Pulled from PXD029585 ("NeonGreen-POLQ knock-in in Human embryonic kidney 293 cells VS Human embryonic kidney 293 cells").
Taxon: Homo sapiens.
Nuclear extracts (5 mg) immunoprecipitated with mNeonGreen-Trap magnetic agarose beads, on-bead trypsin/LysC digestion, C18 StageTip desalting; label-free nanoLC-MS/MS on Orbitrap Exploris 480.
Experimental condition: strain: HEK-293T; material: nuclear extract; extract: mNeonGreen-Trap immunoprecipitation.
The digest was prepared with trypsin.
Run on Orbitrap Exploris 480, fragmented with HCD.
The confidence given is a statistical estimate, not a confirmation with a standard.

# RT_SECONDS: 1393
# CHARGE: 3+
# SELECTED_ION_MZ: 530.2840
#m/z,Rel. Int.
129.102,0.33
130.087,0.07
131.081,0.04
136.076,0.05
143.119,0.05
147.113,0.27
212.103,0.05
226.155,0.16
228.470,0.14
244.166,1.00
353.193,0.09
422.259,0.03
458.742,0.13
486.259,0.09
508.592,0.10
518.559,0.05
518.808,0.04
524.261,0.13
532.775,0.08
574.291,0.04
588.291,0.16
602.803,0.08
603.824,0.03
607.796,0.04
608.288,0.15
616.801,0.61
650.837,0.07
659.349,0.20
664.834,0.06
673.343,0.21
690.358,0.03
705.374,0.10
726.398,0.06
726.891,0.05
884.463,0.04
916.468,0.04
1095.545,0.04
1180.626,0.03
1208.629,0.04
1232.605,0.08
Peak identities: {"y1-H2O": 129.102, "y1-NH3": 130.087, "y1": 147.113, "int(PN)": 212.103, "y2-H2O": 226.155, "y2": 244.166, "b6++": 353.193, "b3": 422.259, "b8++": 458.742, "b9++": 524.261, "b10++": 588.291, "b11-H2O++": 607.796, "b11-NH3++": 608.288, "b11++": 616.801, "b12-NH3++": 664.834, "b12++": 673.343, "b6": 705.374, "y13++": 726.398, "y8": 884.463, "b8": 916.468, "b11": 1232.605}
Top candidate: HKRPGEPNMQGIPK
Assignment confidence: 99%
Modified residues: none; Molecular formula: C68H113N23O19S; Calculated monoisotopic mass: 1587.8304 Da; Precursor error: -0.1 ppm; Share of listed intensity explained: 75%; Bonds covered: 9 of 13; Protein: Integrator complex subunit 6 (INTS6, Q9UL03); Organism: Homo sapiens; Observed mass: 1587.830 Da